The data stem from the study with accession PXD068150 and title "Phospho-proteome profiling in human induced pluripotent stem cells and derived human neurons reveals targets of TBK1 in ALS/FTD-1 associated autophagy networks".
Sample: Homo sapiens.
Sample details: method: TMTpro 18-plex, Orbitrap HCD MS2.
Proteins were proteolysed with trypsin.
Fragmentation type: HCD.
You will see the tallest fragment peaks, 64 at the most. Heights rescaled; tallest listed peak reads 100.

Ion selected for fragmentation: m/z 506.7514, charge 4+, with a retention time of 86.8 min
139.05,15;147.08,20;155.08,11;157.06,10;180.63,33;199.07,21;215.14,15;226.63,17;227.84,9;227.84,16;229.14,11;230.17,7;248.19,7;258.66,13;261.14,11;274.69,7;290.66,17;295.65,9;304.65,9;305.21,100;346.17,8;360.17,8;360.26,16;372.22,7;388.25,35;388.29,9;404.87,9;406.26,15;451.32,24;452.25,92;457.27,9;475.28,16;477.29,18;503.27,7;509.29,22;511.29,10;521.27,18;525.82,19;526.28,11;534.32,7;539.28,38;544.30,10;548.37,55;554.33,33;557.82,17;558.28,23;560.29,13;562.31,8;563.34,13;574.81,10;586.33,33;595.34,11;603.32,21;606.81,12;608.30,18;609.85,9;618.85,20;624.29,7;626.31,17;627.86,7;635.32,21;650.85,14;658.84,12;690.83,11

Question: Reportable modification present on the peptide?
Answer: Yes, it bears a TMTpro tag on the N-terminus, oxidation on M1, oxidation on M9, phosphorylation on S10 and a TMTpro tag on K12.

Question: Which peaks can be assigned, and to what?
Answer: 274.69 (y2++), 305.21 (tag ion), 404.87 (y7+++), 451.32 (y1), 452.25 (b1), 475.28 (b2-CH4SO), 509.29 (y6-H3PO4++), 511.29 (a2), 521.27 (b2-H2O), 526.28 (y6-CH4SO++), 539.28 (b2), 548.37 (y2), 557.82 (y7-H3PO4++), 558.28 (y6++), 562.31 (b3-CH4SO), 574.81 (y7-CH4SO++), 586.33 (y8-H3PO4++), 603.32 (y8-CH4SO++), 606.81 (y7++), 608.30 (b3-H2O), 626.31 (b3), 635.32 (y8++), 650.85 (y9-H3PO4++), 690.83 (y9-H2O++)

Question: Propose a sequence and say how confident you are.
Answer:
* (+304.21)-M(+15.99)SSEGPPRM(+15.99)S(+79.97)PK(+304.21) (prob. 99%)

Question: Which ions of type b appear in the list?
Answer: b1, b2 and b3.

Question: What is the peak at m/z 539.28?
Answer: The identity of the m/z 539.28 peak is b2: the first 2 residues (MS), charge 1+.

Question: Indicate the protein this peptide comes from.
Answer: Ataxin-2 (ATXN2, Q99700), residues 615 to 626.